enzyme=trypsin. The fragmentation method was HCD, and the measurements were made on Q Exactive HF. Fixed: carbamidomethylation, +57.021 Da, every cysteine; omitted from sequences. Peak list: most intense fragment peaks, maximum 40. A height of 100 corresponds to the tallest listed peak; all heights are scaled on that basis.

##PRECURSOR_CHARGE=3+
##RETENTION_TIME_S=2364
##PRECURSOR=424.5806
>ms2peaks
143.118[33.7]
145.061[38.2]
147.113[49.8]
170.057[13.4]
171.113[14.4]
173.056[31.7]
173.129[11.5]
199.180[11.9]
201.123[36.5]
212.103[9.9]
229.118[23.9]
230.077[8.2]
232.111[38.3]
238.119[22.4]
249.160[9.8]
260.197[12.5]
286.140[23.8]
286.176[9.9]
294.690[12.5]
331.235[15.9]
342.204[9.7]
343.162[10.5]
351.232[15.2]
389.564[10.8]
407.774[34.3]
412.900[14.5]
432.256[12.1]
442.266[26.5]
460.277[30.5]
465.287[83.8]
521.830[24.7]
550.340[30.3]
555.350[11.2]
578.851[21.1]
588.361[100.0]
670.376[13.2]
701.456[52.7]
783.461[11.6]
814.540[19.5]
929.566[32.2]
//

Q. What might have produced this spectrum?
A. DGGLDLIKEAIK
Conf.: 0.99
Other candidates: none found

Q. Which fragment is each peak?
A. 147.113 y1, 260.197 y2, 331.235 y3, 460.277 y4, 294.690 y5²⁺, 701.456 y6, 351.232 y6²⁺, 814.540 y7, 407.774 y7²⁺, 929.566 y8, 465.287 y8²⁺, 521.830 y9²⁺, 550.340 y10²⁺, 578.851 y11²⁺, 173.056 b2, 230.077 b3, 343.162 b4, 442.266 y4-H2O, 286.176 y5-NH3²⁺, 145.061 a2, 143.118 int. GL-CO, 171.113 int. GL, 201.123 int. LD-CO, 229.118 int. LD, 286.140 int. GLD, 342.204 int. LDL

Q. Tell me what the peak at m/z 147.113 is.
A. Ion y1 is the peak at m/z 147.113: the last residue (K), charge 1+.

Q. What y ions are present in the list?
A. y1, y2, y3, y4, y5, y6, y7, y8, y9, y10 and y11.